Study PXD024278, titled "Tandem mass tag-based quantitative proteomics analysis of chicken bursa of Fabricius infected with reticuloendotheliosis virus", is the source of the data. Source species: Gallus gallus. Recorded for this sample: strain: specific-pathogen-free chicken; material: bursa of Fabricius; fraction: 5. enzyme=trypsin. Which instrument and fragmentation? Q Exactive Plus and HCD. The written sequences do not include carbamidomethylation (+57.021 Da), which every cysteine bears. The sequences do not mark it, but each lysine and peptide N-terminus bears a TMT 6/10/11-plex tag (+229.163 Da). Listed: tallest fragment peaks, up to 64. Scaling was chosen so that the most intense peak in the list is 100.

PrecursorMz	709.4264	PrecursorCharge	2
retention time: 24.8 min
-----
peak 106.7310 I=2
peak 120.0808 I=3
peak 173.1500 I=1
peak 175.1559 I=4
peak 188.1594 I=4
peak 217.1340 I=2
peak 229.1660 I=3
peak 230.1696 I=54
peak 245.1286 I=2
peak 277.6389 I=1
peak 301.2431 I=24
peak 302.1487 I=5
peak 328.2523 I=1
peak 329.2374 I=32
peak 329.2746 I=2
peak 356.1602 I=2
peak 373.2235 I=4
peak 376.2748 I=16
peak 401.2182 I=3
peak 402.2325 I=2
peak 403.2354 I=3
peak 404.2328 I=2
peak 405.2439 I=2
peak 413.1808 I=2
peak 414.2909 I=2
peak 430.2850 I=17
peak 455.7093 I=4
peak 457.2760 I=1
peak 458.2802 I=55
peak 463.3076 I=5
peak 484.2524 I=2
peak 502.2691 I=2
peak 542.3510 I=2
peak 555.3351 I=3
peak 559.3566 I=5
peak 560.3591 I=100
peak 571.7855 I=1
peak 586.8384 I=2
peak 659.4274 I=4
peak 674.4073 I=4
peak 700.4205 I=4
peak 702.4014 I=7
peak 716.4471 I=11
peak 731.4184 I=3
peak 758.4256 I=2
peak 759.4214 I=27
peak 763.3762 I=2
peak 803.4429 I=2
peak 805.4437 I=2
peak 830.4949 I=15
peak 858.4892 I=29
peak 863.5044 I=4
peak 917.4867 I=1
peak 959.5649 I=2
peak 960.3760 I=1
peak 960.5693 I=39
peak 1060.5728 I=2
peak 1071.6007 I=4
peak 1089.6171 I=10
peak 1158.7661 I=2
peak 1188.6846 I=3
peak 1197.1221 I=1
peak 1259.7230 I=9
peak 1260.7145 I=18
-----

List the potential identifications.
* VEPFGVPSK: almost certain, 99%

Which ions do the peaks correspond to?
F immonium: 120.0808
internal PF-CO: 217.1340
intact tag: 230.1696
internal PF: 245.1286
a1: 301.2431
internal PFG: 302.1487
b1: 329.2374
y1: 376.2748
internal PFGV: 401.2182
a2: 430.2850
b2: 458.2802
y2: 463.3076
y3-H2O: 542.3510
b3: 555.3351
y3: 560.3591
y4: 659.4274
a4: 674.4073
prec-H2O 2+: 700.4205
b4: 702.4014
y5: 716.4471
b5: 759.4214
a6: 830.4949
b6: 858.4892
y7: 960.5693
y8-H2O: 1071.6007
y8: 1089.6171